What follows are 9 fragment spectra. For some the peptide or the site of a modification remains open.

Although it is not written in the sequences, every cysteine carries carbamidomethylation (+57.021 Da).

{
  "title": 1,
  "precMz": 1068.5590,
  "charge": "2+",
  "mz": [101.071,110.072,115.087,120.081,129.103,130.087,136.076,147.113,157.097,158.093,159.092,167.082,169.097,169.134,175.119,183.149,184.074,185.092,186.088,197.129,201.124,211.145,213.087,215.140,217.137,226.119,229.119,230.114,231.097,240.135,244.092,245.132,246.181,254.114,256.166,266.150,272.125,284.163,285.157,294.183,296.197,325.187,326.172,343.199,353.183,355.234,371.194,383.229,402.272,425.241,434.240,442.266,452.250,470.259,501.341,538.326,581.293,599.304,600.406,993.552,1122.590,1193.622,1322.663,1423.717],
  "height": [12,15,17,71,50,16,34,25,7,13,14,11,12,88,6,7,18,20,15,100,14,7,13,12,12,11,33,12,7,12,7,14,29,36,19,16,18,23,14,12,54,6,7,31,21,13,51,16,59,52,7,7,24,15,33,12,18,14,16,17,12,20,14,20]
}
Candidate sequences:
  SSPVVELTEAETEYVVGVVK picked at isotope +1 (prob. 0.98)
Ion assignments: y1-18 at 129.10; y1-17 at 130.09; imm Y at 136.08; y1 at 147.11; y2 at 246.18; b3-18 at 254.11; VVG internal at 256.17; b3 at 272.13; PVV internal at 296.20; a4 at 343.20; b4-18 at 353.18; VVGV internal at 355.23; b4 at 371.19; SPVV internal at 383.23; y4 at 402.27; PVVE internal at 425.24; a5 at 442.27; b5-18 at 452.25; b5 at 470.26; y5 at 501.34; PVVEL internal at 538.33; b6-18 at 581.29; b6 at 599.30; y6 at 600.41; y9 at 993.55; y10 at 1122.59; y11 at 1193.62; y12 at 1322.66; y13 at 1423.72

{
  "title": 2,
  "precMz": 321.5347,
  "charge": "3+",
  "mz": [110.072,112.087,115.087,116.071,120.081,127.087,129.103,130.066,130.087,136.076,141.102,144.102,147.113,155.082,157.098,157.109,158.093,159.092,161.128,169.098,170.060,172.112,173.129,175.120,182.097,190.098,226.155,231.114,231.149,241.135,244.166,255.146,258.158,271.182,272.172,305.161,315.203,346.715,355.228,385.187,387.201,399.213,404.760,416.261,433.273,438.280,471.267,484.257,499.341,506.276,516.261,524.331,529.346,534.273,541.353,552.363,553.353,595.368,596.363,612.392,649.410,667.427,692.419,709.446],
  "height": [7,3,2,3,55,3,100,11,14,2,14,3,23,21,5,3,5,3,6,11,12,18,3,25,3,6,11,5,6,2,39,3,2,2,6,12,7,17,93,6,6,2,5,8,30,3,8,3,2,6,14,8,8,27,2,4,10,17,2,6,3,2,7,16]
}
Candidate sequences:
  PGVPALRPR (prob. 0.99)
Ion assignments: imm R-17 at 112.09; a2 at 127.09; b2 at 155.08; y1-18 at 157.11; y1-17 at 158.09; y1 at 175.12; a3 at 226.16; y2-17 at 255.15; y4^2 at 271.18; y2 at 272.17; y6-17^2 at 346.72; y6^2 at 355.23; y7^2 at 404.76; y8^2 at 433.27; PALR internal at 438.28; y4-17 at 524.33; y4 at 541.35; y5-17 at 595.37; y5 at 612.39; y6-17 at 692.42; y6 at 709.45

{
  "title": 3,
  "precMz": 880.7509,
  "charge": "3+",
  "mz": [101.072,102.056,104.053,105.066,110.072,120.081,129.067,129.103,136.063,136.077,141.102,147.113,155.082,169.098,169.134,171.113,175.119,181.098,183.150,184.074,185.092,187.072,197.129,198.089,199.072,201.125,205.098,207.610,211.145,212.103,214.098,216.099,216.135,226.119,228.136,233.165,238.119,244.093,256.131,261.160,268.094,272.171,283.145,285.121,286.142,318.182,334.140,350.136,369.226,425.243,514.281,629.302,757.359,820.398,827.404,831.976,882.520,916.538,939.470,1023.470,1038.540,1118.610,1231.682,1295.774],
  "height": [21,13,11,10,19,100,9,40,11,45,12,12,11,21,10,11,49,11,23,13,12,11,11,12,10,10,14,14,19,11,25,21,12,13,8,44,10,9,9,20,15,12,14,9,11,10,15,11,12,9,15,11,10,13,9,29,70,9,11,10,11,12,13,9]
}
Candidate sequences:
  SQS(+79.97)QQGENQELVLSDHYISLKR picked at isotope +1 (prob. 0.45)
  SQS(+79.97)QQGEN(+0.98)QELVLSDHYISLKR (prob. 0.20)
  SQS(+79.97)QQGENQ(+0.98)ELVLSDHYISLKR (prob. 0.05)
  SQS(+79.97)Q(+0.98)QGENQELVLSDHYISLKR (prob. 0.05)
Ion assignments for the first candidate: imm Q at 101.07; imm E at 102.06; imm H at 110.07; imm Y at 136.08; y1 at 175.12; b2-18 at 198.09; b2-17 at 199.07; b2 at 216.10; b3-98 at 285.12; y7 at 916.54; y9 at 1118.61; y10 at 1231.68

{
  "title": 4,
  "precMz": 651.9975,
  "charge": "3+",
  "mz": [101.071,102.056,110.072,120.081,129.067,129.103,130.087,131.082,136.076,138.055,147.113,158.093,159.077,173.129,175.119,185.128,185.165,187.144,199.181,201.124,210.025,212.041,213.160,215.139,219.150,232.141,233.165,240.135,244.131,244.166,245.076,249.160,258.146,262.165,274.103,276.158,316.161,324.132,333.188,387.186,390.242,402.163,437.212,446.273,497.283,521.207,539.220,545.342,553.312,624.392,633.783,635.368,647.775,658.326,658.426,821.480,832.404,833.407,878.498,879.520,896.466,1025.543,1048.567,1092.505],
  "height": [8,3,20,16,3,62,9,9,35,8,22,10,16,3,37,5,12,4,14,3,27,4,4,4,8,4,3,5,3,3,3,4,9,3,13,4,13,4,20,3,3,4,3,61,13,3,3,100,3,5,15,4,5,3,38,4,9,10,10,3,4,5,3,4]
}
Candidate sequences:
  TGDQGKKDEDGYIVITGR picked at isotope +2 (prob. 0.99)
Ion assignments: imm Q at 101.07; imm E at 102.06; a2 at 131.08; imm Y at 136.08; y1-17 at 158.09; b2 at 159.08; y1 at 175.12; IV-28 internal at 185.17; IT-28 internal at 187.14; IV internal at 213.16; IT internal at 215.14; y2 at 232.14; KD internal at 244.13; DE internal at 245.08; b3 at 274.10; y3-17 at 316.16; y3 at 333.19; b4 at 402.16; y4 at 446.27; y5 at 545.34; b12^2 at 647.78; y6 at 658.43; y7 at 821.48

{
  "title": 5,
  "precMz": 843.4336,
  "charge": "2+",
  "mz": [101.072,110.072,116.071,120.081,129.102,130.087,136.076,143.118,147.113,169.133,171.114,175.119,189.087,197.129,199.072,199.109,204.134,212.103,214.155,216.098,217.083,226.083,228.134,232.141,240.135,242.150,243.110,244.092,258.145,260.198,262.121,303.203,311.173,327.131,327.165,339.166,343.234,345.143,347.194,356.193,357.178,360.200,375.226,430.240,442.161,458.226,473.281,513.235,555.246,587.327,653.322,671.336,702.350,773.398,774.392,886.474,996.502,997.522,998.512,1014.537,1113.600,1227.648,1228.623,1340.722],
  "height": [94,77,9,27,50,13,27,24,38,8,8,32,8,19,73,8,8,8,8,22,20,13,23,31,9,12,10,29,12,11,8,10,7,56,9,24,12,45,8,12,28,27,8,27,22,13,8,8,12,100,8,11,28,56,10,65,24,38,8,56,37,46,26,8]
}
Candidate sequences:
  DTQLNVQLADNIQGR picked at isotope +1 (prob. 0.99)
Ion assignments: imm Q at 101.07; y1 at 175.12; a2 at 189.09; b2-18 at 199.07; QL-28 internal at 214.16; b2 at 217.08; LN internal at 228.13; y2 at 232.14; QL internal at 242.15; b3-18 at 327.13; b3 at 345.14; QLN internal at 356.19; y3 at 360.20; b4 at 458.23; y4 at 473.28; b5-17 at 555.25; y5 at 587.33; b6-18 at 653.32; b6 at 671.34; y6 at 702.35; y7 at 773.40; y8 at 886.47; y9-17 at 997.52; y9 at 1014.54; y10 at 1113.60; y11 at 1227.65; y12 at 1340.72

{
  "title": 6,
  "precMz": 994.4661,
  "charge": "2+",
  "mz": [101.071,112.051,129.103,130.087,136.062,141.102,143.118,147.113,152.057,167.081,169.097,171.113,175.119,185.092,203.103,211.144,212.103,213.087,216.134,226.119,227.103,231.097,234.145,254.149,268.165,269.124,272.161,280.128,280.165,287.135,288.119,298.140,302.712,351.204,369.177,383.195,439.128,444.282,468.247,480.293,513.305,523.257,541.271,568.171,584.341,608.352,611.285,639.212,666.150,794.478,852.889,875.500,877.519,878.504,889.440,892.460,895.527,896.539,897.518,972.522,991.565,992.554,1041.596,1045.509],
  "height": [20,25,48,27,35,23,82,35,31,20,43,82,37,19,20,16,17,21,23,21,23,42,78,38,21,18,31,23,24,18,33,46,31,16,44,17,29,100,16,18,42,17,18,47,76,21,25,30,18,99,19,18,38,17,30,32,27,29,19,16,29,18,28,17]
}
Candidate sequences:
  AVTEGT(+79.97)QLNTPLAS(+79.97)PLSK picked at isotope +1 (prob. 0.65)
  AVTEGTQLNT(+79.97)PLAS(+79.97)PLSK picked at isotope +1 (prob. 0.30)
Ion assignments for the first candidate: imm Q at 101.07; y1-18 at 129.10; y1-17 at 130.09; a2 at 143.12; y1 at 147.11; b2 at 171.11; TE-28 internal at 203.10; PL internal at 211.14; TE-18 internal at 213.09; y2-18 at 216.13; TE internal at 231.10; y2 at 234.15; b3-18 at 254.15; b3 at 272.16; TEG internal at 288.12; b4-18 at 383.20; y4 at 444.28; y5-98 at 513.31; y6-98 at 584.34; y5 at 611.29; y8-98 at 794.48; y8 at 892.46; y9-98 at 895.53

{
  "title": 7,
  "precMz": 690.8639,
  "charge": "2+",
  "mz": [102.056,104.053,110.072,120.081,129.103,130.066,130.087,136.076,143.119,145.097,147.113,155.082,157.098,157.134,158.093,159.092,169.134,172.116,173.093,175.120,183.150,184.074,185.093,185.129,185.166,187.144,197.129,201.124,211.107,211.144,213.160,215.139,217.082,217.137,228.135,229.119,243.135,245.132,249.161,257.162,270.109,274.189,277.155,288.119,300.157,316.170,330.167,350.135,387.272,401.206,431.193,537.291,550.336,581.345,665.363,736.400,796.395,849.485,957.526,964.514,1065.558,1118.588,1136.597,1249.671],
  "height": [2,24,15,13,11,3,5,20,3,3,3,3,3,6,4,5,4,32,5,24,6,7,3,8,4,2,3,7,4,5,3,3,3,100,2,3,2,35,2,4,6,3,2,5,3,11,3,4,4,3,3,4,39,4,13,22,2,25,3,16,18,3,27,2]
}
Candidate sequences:
  MLATDLADYLVR (prob. 0.99)
Ion assignments: imm M at 104.05; imm Y at 136.08; AT-28 internal at 145.10; AT-18 internal at 155.08; LA-28 internal at 157.13; y1-17 at 158.09; AT internal at 173.09; y1 at 175.12; LA internal at 185.13; LV-28 internal at 185.17; DL-28 internal at 201.12; LV internal at 213.16; TD internal at 217.08; a2 at 217.14; DL internal at 229.12; b2 at 245.13; YL-28 internal at 249.16; y2-17 at 257.16; ATD-18 internal at 270.11; y2 at 274.19; YL internal at 277.16; ATD internal at 288.12; DLA internal at 300.16; b3 at 316.17; TDL internal at 330.17; ADY internal at 350.14; y3 at 387.27; LATD internal at 401.21; y4 at 550.34; y5 at 665.36; y6 at 736.40; y7 at 849.49; y8 at 964.51; y9 at 1065.56; y10-18 at 1118.59; y10 at 1136.60; y11 at 1249.67

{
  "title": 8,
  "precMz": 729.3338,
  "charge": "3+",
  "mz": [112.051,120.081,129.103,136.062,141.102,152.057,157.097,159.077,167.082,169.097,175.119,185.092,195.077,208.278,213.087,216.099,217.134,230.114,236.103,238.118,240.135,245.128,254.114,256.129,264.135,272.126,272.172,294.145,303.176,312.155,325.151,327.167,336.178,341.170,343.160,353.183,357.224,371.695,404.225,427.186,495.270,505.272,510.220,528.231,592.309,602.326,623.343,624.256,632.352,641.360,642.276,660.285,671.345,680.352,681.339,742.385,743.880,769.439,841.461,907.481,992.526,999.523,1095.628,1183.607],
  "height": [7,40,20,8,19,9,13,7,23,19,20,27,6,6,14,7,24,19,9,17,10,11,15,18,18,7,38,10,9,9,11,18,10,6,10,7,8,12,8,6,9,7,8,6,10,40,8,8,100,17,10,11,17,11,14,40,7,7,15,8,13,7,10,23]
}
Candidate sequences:
  ETVDTNPFPSSAVAS(+79.97)PTTAGR picked at isotope +1 (prob. 0.99)
Ion assignments: imm F at 120.08; y1 at 175.12; b2-18 at 213.09; TAG internal at 230.11; PSS-18 internal at 254.11; PSS internal at 272.13; y3 at 303.18; b3-18 at 312.16; y7-98^2 at 336.18; PSSA internal at 343.16; y8-98^2 at 371.70; y4 at 404.23; b4-18 at 427.19; y5 at 505.27; b5-18 at 528.23; y13-98^2 at 592.31; y6 at 602.33; b6-18 at 642.28; b6 at 660.29; y7-98 at 671.35; y8-98 at 742.39; y11-98 at 999.52; y13-98 at 1183.61

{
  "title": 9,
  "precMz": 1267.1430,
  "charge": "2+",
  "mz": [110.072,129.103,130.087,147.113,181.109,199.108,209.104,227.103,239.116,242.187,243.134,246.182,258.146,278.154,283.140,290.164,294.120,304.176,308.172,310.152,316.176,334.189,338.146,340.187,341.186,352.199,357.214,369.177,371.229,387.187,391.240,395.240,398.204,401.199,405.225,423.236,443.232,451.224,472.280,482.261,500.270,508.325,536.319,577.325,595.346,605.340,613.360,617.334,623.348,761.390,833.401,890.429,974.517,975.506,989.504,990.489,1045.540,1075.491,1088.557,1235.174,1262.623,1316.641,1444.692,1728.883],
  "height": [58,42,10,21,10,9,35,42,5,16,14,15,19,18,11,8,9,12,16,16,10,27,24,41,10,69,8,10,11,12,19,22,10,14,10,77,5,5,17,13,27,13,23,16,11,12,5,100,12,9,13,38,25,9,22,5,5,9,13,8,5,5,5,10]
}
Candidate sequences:
  LTHALSSSYDQLQVVGSEPELMK picked at isotope +1 (prob. 0.99)
Ion assignments: imm H at 110.07; y1-18 at 129.10; y1-17 at 130.09; y1 at 147.11; HA-28 internal at 181.11; EP-28 internal at 199.11; HA internal at 209.10; EP internal at 227.10; TH internal at 239.12; EL internal at 243.13; y2 at 278.15; THA internal at 310.15; b3-18 at 334.19; PEL internal at 340.19; b3 at 352.20; y3 at 391.24; a4 at 395.24; b4-18 at 405.23; b4 at 423.24; a5 at 508.33; b5 at 536.32; b6-18 at 605.34; y5 at 617.33; b6 at 623.35; y7 at 833.40; y8 at 890.43; y9 at 989.50; b10 at 1075.49; y10 at 1088.56; b12 at 1316.64; b13 at 1444.69

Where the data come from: The analysed material came from Neurospora crassa. The digesting enzyme was trypsin. The instrument used was Q Exactive.